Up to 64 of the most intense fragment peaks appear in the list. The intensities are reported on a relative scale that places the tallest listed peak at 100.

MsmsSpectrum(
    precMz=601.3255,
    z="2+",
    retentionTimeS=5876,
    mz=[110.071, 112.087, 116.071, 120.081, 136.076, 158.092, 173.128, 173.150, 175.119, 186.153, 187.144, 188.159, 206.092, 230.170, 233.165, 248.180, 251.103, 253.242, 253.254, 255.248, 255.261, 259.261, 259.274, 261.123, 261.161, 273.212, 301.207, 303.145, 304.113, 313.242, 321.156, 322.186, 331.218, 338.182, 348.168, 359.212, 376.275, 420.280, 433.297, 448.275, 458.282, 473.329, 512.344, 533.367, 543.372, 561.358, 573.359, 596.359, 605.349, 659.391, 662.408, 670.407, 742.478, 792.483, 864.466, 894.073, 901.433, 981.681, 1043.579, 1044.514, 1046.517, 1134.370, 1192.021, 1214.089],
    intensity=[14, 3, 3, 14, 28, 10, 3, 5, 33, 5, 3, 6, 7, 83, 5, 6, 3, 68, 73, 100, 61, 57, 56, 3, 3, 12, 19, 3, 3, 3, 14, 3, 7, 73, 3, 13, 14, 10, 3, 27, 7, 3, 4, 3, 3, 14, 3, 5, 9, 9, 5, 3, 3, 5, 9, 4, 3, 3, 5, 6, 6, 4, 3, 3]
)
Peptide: [TMT6plex]-AFITSDYR
Est. probability: 99%
Modified residues: a TMT 6/10/11-plex tag on the N-terminus | Molecular formula: C52[13C]4H85N12[15N]O16 | Calculated monoisotopic mass: 1200.6342 Da | Organism: Mytilus galloprovincialis | Precursor neutral mass: 1200.636 Da | Order taken from the database: S5-D6
Ions assigned:
* 230.170 = cleaved tag
* 338.182 = y2
* 175.119 = y1
* 136.076 = immonium Y
* 448.275 = b2
* 301.207 = b1
* 561.358 = b3
* 120.081 = immonium F
* 321.156 = y2-NH3
* 273.212 = a1
* 420.280 = a2
* 158.092 = y1-NH3
* 864.466 = b6
* 662.408 = b4
* 112.087 = immonium R-NH3
* 901.433 = y7
* 533.367 = a3
* 304.113 = internal-TSD

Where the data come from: This sample is of Mytilus galloprovincialis origin. Sample conditions: material: oocytes; multiplexed conditions: seawater control, DMSO 1.5 M, ethylene glycol 1.5 M, each cryoprotectant with flash freezing or monitored slow freezing; fraction: 5. Cleaved with trypsin. The measurements were made on LTQ Orbitrap Elite.